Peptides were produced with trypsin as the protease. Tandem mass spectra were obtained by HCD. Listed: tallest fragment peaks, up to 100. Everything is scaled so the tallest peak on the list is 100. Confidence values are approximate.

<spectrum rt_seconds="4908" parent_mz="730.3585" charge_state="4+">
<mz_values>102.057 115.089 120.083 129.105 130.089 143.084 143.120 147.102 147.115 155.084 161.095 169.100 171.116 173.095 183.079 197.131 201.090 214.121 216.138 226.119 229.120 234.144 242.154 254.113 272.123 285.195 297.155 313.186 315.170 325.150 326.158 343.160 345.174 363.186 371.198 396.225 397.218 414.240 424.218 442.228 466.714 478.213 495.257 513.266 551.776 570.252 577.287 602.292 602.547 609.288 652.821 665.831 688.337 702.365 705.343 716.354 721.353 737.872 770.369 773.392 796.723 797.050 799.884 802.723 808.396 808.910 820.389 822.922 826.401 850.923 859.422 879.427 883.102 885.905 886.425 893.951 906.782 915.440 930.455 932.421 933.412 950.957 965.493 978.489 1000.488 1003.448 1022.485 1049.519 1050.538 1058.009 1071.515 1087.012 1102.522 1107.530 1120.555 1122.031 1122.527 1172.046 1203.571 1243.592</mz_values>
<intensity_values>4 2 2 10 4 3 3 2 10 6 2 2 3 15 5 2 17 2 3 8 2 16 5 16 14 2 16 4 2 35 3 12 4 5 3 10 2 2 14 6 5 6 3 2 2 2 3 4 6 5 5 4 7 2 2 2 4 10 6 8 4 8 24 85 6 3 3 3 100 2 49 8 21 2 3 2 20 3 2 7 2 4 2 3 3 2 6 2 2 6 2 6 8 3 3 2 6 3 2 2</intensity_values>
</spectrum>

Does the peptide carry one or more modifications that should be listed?
Yes, this peptide has deamidation on N14.

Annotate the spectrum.
y1 +K = 147.115, y2 +S = 234.144, y3 +E = 363.186, y4 +D = 478.213, y5 +V = 577.287, y8 +PEE = 932.421, y8++ = 466.714, y9 +A = 1003.448, y10 +V = 1102.522, y15++ = 799.884, y17++ +GN(deam) = 885.905, y22+++ = 770.369, y23++ +P = 1203.571, y23+++ = 802.723, y24+++ +A = 826.401, y25+++ +V = 859.422, y26+++ +A = 883.102, y27+++ +A = 906.782, y28+++ +A = 930.455, b2 +EA = 201.090, b3 +A = 272.123, b4 +A = 343.160, b5 +V = 442.228, b6 +A = 513.266, y1-NH3 = 130.089, y3-H2O = 345.174, b2-H2O = 183.079, b3-H2O = 254.113, b4-H2O = 325.150, b5-H2O = 424.218, b6-H2O = 495.257, a2 = 173.095, internal-AAAV = 313.186, internal-PDVAPE = 609.288

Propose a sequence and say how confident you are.
EAAAVAPPERGVGN(deam)GRAPDVAPEEVDESK
Estimated confidence: very likely, 95%

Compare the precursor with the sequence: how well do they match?
The m/z should be 730.3586 in theory, so the error is -0.2 ppm.

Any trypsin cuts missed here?
Yes, 2; the enzyme did not cut after R10 and R16.

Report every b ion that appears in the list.
b2, b3, b4, b5 and b6.

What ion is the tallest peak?
Ion: y24+++. m/z: 826.401. Corresponds to the last 24 residues (APPERGVGNGRAPDVAPEEVDESK), charge 3+.